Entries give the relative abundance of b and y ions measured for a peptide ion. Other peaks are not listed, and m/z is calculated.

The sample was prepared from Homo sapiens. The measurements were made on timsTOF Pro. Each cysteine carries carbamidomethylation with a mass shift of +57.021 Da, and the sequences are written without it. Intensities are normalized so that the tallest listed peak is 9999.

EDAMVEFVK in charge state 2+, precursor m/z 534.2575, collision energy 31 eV
245.077 = 2212 <b2>
316.114 = 2448 <b3>
393.250 = 4040 <y3>
447.154 = 2301 <b4>
522.292 = 9999 <y4>
546.223 = 4248 <b5>
621.361 = 6044 <y5>
675.265 = 1799 <b6>
752.401 = 1947 <y6>
823.438 = 2978 <y7>
938.465 = 2566 <y8>

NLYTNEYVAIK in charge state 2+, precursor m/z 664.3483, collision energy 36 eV
260.197 = 5185 <y2>
331.234 = 7626 <y3>
391.198 = 9999 <b3>
430.302 = 5937 <y4>
593.366 = 7685 <y5>
722.408 = 6186 <y6>
836.451 = 4126 <y7>
937.499 = 4126 <y8>
1100.562 = 3562 <y9>

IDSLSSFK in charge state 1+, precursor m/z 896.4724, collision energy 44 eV
381.213 = 4443 <y3>
468.245 = 7499 <y4>
516.266 = 4306 <b5>
581.329 = 7987 <y5>
603.298 = 4931 <b6>
668.361 = 9999 <y6>
750.367 = 4028 <b7>
783.388 = 2917 <y7>

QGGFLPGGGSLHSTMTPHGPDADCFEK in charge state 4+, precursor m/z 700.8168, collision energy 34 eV
503.261 = 6547 <b5>
687.293 = 9999 <y12++>
846.853 = 8759 <y15++>
981.398 = 7787 <y8>
1038.420 = 4336 <y9>
1175.479 = 4777 <y10>

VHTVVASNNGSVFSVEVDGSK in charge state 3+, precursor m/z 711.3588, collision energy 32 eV
406.193 = 4682 <y4>
437.251 = 6269 <b4>
490.251 = 9999 <b10++>
505.262 = 6030 <y5>
536.319 = 4760 <b5>
607.356 = 6664 <b6>
634.304 = 7065 <y6>
662.823 = 6825 <y13++>
694.388 = 3571 <b7>
700.352 = 9125 <b14++>
719.844 = 6269 <y14++>
733.373 = 6269 <y7>
808.431 = 5795 <b8>
820.405 = 6747 <y8>
967.473 = 6030 <y9>
993.482 = 873 <b20++>
1066.528 = 5000 <b11>
1066.542 = 5317 <y10>
1153.573 = 4919 <y11>
1165.596 = 1666 <b12>
1210.595 = 4841 <y12>

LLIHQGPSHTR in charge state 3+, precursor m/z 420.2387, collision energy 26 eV
227.175 = 4885 <b2>
276.167 = 3501 <y2>
391.699 = 9999 <y7++>
413.226 = 3501 <y3>
460.228 = 5615 <y8++>
500.258 = 3347 <y4>
597.310 = 5229 <y5>
654.332 = 500 <y6>
782.390 = 3537 <y7>
919.449 = 1230 <y8>

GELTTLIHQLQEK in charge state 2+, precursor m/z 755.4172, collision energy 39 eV
401.203 = 9999 <b4>
502.251 = 4526 <b5>
1008.584 = 2700 <y8>
1106.620 = 3940 <b10>
1210.679 = 5180 <y10>